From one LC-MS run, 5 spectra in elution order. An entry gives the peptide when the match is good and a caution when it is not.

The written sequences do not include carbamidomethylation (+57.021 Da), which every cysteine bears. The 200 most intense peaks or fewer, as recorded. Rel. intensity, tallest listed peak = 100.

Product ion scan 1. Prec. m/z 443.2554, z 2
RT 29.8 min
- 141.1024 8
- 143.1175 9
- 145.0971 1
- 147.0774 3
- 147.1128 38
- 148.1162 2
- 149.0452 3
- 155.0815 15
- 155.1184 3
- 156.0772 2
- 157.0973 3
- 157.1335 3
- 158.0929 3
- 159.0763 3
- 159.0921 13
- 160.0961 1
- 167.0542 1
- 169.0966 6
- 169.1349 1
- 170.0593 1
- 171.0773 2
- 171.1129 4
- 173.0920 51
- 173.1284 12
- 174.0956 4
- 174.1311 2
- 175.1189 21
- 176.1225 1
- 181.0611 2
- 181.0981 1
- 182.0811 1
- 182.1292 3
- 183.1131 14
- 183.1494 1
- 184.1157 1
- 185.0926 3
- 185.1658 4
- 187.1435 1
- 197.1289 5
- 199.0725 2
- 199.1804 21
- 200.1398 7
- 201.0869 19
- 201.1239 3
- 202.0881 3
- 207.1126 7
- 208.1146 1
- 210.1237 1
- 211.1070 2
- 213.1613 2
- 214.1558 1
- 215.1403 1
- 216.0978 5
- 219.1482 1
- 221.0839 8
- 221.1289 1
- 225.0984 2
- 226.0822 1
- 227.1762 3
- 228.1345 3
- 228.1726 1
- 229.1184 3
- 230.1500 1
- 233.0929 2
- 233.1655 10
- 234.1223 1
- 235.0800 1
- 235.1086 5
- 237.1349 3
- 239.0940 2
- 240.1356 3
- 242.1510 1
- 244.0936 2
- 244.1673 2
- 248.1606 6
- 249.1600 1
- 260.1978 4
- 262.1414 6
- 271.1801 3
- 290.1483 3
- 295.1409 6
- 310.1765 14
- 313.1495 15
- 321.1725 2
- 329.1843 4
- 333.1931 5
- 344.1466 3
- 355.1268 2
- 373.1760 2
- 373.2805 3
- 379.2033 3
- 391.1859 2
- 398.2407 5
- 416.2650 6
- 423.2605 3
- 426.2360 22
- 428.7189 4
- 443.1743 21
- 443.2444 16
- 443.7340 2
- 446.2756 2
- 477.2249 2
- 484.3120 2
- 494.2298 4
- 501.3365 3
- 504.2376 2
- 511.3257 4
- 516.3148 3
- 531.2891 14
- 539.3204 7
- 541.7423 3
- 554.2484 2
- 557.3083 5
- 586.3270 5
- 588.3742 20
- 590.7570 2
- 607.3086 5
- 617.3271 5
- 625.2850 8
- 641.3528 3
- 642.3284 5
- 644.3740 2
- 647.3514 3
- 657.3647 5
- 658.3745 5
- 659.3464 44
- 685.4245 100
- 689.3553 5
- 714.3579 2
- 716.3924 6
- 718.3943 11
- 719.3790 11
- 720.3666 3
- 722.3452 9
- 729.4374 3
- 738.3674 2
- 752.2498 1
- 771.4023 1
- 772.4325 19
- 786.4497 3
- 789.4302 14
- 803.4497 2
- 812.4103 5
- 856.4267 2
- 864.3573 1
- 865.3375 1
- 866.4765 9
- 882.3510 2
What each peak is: 147.1128 y1, 260.1978 y2, 373.2805 y3, 501.3365 y4, 588.3742 y5, 685.4245 y6, 201.0869 b2, 484.3120 y4-NH3, 173.0920 a2, 295.1409 internal PSQ-H2O, 313.1495 internal PSQ, 329.1843 internal SQL, 426.2360 internal PSQL, 539.3204 internal PSQLL, 148.1162 y1 isotope, 174.0956 a2 isotope, 202.0881 b2 isotope
Leading candidate: AEPSQLLK
Est. probability: 99%
PTMs: none
Calculated mass: 884.4967 Da
Intensity explained: 33%
Source protein: Junction plakoglobin (JUP, P14923)
Protein's organism: Homo sapiens

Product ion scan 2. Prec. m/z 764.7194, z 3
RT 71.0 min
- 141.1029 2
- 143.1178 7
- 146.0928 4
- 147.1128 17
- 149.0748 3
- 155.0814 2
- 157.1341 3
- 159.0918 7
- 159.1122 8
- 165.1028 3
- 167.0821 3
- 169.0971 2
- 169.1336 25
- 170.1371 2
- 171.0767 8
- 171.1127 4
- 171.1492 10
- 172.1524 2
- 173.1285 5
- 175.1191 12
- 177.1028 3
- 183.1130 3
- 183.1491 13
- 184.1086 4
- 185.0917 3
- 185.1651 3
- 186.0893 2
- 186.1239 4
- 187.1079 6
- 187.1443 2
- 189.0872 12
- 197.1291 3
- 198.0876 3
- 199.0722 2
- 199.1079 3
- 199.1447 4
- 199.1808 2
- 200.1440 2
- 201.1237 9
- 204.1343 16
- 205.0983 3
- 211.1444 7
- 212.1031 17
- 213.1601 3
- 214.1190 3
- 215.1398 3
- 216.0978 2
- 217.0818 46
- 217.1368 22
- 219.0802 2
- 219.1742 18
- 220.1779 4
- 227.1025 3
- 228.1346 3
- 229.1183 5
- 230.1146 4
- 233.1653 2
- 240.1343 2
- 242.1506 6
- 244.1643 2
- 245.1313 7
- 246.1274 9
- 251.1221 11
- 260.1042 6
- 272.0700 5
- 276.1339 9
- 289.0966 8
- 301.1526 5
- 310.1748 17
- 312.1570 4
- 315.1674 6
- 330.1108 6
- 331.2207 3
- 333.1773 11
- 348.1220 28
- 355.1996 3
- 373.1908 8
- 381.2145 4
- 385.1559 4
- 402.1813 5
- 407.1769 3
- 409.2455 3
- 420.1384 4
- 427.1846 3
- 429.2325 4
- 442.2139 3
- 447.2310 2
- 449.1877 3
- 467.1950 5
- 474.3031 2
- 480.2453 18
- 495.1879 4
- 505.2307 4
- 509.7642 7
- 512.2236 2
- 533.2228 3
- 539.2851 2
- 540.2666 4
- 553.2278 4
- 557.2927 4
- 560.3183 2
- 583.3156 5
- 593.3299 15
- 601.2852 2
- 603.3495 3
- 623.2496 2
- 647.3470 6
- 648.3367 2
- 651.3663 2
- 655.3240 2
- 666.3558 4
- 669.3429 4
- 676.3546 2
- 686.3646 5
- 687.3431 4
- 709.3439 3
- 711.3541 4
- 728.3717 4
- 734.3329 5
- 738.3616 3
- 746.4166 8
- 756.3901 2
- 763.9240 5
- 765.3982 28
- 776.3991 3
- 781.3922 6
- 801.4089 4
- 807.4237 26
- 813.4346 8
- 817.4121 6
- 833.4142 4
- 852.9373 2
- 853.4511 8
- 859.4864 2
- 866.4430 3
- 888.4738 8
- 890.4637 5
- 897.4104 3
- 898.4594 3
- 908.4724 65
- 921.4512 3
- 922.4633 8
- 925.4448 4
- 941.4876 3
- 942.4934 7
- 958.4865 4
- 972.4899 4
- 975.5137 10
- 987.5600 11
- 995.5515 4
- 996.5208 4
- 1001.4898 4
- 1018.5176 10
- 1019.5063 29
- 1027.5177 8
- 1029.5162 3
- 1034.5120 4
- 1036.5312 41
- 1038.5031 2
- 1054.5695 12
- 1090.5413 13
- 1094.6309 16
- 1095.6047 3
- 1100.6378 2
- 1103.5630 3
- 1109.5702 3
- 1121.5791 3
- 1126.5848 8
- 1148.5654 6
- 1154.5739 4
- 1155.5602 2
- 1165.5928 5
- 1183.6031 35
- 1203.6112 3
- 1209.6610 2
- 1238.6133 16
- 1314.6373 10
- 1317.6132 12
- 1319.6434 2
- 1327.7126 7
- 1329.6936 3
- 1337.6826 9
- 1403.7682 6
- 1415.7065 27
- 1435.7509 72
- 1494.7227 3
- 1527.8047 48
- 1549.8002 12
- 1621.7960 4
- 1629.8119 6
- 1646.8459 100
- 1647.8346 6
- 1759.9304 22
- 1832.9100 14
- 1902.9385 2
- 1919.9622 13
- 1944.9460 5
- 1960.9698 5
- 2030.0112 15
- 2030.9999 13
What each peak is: 147.1128 y1, 310.1748 y2, 409.2455 y3, 651.3663 y5, 853.4511 y7, 995.5515 y8, 1094.6309 y9, 1209.6610 y10, 1435.7509 y12, 1549.8002 y13, 1646.8459 y14, 1759.9304 y15, 1919.9622 y16, 245.1313 b2, 373.1908 b3, 533.2228 b4, 1629.8119 y14-NH3, 1902.9385 y16-NH3, 2030.0112 y17-H2O, 711.3541 b12-H2O++, 217.1368 a2, 402.1813 internal QCL, 420.1384 internal MQC, 553.2278 internal PNPED, 2030.9999 y17-H2O isotope
Leading candidate: LMQCLPNPEDVK(+14.02)MALEVYK
Est. probability: 85%
Lower-ranked matches: something else, probability 15%
PTMs: methylation on K12
Calculated mass: 2291.1364 Da
Intensity explained: 23%
Source protein: C4b-binding protein alpha chain (C4BPA, P04003)
Protein's organism: Homo sapiens

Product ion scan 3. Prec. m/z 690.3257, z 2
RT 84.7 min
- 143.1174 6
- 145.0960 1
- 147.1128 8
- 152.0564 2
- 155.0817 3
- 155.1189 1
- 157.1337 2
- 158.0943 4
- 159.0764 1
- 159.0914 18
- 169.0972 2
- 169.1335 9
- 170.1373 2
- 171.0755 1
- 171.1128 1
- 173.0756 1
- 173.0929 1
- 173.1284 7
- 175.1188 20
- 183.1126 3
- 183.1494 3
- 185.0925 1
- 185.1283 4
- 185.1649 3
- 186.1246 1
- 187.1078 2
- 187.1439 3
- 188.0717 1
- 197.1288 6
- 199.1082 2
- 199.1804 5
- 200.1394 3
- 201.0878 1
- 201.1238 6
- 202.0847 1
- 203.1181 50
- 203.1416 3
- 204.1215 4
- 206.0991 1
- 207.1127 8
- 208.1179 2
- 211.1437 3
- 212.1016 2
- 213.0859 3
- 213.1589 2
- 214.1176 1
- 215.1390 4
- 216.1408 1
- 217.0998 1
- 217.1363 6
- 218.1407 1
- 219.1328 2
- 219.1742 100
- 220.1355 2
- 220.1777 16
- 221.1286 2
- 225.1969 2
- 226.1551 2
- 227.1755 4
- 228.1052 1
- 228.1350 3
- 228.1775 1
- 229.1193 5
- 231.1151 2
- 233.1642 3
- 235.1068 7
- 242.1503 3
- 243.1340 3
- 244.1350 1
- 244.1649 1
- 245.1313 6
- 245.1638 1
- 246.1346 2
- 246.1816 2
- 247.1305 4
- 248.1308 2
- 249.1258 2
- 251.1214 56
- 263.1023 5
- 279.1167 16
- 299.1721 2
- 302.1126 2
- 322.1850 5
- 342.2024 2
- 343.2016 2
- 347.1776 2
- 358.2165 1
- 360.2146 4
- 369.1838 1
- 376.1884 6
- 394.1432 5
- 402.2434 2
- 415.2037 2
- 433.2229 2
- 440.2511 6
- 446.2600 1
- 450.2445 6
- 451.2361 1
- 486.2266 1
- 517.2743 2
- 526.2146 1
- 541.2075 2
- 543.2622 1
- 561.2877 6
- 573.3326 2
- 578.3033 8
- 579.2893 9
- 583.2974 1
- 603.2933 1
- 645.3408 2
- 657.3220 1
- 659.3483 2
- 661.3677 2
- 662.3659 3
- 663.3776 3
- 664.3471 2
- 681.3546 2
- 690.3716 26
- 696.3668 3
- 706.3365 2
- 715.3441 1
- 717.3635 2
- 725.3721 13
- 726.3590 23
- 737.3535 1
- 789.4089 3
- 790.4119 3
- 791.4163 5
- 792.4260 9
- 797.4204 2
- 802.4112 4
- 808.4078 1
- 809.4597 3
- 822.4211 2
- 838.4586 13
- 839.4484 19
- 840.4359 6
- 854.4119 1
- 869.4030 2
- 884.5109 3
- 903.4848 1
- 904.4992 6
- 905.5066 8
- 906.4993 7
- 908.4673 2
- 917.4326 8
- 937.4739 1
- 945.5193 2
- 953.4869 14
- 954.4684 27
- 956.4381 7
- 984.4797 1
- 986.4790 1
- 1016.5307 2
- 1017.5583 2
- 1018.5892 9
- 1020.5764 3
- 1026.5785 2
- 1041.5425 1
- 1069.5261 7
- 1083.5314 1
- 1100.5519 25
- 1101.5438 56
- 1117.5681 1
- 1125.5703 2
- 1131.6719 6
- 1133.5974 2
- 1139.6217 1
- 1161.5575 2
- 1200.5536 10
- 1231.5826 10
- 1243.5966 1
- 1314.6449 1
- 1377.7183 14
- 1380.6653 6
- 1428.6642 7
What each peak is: 175.1188 y1, 322.1850 y2, 450.2445 y3, 579.2893 y4, 726.3590 y5, 839.4484 y6, 954.4684 y7, 1101.5438 y8, 279.1167 b2, 541.2075 b4, 158.0943 y1-NH3, 433.2229 y3-NH3, 822.4211 y6-NH3, 1083.5314 y8-H2O, 251.1214 a2, 376.1884 internal FDL, 394.1432 internal MFD
Leading candidate: FMFDLFQ(+0.98)QFR
Est. probability: 85%
Lower-ranked matches: something else, probability 15%
PTMs: deamidation on Q7
Calculated mass: 1378.6380 Da
Intensity explained: 26%

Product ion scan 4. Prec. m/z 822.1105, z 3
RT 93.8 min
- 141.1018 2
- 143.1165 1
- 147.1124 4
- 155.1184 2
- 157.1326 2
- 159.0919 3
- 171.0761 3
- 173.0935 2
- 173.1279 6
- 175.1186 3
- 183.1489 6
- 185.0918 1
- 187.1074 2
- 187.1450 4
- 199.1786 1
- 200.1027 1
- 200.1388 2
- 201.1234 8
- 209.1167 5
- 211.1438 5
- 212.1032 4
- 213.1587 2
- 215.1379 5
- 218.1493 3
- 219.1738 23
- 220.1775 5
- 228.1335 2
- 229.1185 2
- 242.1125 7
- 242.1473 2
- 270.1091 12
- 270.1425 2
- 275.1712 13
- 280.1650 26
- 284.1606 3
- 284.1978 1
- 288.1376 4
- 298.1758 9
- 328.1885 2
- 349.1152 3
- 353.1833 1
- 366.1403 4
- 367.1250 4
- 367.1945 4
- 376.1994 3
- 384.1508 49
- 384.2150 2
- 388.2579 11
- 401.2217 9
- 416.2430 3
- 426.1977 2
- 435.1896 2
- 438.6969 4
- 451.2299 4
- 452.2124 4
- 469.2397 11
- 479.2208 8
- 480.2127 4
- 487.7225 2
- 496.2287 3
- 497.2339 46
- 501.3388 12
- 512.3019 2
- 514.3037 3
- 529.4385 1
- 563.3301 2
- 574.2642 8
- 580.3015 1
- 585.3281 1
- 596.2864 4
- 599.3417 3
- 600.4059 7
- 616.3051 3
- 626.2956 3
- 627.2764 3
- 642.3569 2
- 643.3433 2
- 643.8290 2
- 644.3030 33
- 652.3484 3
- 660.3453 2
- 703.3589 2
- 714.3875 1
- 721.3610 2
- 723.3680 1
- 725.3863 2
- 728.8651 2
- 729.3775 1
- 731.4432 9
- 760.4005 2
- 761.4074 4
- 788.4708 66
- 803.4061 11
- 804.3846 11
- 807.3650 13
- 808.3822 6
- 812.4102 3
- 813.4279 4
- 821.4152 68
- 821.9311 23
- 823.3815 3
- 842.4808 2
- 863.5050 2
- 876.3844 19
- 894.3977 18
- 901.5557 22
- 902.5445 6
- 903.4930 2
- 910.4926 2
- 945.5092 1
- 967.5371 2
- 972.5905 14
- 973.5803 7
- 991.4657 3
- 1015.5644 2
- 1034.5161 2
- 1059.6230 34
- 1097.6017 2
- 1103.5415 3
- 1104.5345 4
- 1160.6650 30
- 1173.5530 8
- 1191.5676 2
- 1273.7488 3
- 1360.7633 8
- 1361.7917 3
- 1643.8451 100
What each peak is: 147.1124 y1, 218.1493 y2, 275.1712 y3, 388.2579 y4, 501.3388 y5, 600.4059 y6, 731.4432 y7, 788.4708 y8, 901.5557 y9, 972.5905 y10, 1059.6230 y11, 1160.6650 y12, 1273.7488 y13, 270.1091 b2, 384.1508 b3, 497.2339 b4, 644.3030 b5, 807.3650 b6, 894.3977 b7, 1104.5345 b9, 1191.5676 b10, 200.1388 y2-H2O, 201.1234 y2-NH3, 366.1403 b3-H2O, 367.1250 b3-NH3, 479.2208 b4-H2O, 480.2127 b4-NH3, 626.2956 b5-H2O, 627.2764 b5-NH3, 876.3844 b7-H2O, 1173.5530 b10-H2O, 242.1125 a2, 469.2397 a4, 616.3051 a5, 183.1489 internal PI-CO, 185.0918 internal SP, 187.1450 internal IT-CO, 211.1438 internal PI, 213.1587 internal VL, 215.1379 internal IT, 228.1335 internal NI, 242.1473 internal ALG, 280.1650 internal SPI-H2O, 284.1978 internal LLG, 288.1376 internal GMV, 298.1758 internal SPI, 401.2217 internal LGMV, 599.3417 internal PISITS
Leading candidate: (+26.02)-ENNIFYSPISITSALGMVLLGAK
Est. probability: 90%
PTMs: an acetaldehyde adduct on the N-terminus
Calculated mass: 2463.3083 Da
Intensity explained: 56%

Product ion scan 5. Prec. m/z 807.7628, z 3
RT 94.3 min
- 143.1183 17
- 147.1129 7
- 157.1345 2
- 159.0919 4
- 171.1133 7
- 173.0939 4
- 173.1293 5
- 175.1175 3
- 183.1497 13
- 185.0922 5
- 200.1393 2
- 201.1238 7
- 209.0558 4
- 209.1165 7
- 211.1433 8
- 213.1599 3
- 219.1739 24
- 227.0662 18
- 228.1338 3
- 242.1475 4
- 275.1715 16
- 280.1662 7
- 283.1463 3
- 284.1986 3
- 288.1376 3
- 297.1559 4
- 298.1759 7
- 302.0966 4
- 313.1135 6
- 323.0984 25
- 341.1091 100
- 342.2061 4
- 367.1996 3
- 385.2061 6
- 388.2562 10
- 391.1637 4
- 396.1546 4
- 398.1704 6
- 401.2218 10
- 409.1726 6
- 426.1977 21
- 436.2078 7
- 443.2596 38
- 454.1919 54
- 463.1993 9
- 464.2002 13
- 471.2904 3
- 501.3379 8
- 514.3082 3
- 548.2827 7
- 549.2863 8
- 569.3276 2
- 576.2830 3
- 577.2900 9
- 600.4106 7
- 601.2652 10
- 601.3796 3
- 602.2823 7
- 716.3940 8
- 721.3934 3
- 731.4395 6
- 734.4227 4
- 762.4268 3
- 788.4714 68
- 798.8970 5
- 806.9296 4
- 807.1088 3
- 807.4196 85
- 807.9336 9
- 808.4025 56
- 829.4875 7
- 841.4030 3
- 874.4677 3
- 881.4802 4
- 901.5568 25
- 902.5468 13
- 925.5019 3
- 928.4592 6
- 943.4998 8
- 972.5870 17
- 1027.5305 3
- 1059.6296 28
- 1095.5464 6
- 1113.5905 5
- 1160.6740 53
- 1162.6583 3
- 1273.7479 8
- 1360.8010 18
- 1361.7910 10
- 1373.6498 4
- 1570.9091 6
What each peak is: 147.1129 y1, 275.1715 y3, 388.2562 y4, 501.3379 y5, 600.4106 y6, 731.4395 y7, 788.4714 y8, 901.5568 y9, 972.5870 y10, 1059.6296 y11, 1160.6740 y12, 1273.7479 y13, 1360.8010 y14, 1570.9091 y16, 829.4875 y17++, 227.0662 b2, 341.1091 b3, 454.1919 b4, 601.2652 b5, 200.1393 y2-H2O, 201.1238 y2-NH3, 209.0558 b2-H2O, 323.0984 b3-H2O, 313.1135 a3, 426.1977 a4, 143.1183 internal LG-CO, 171.1133 internal LG, 183.1497 internal PI-CO, 185.0922 internal SP, 211.1433 internal PI, 213.1599 internal VL, 228.1338 internal NI, 280.1662 internal SPI-H2O, 284.1986 internal LLG, 288.1376 internal GMV, 298.1759 internal SPI, 385.2061 internal SPIS, 398.1704 internal FYS, 401.2218 internal LGMV
Leading candidate: EN(-17.03)NIFYSPISITSALGMVLLGAK
Est. probability: 70%
Lower-ranked matches: something else, probability 30%

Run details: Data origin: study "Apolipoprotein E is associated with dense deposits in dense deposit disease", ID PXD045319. The sample was prepared from Homo sapiens. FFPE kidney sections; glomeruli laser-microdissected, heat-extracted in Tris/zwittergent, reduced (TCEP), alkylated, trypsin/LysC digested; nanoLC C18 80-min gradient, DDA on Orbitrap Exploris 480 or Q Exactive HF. The sample: material: laser-microdissected glomeruli (FFPE kidney biopsy); clinical group: dense deposit disease. Protease for the digest: trypsin.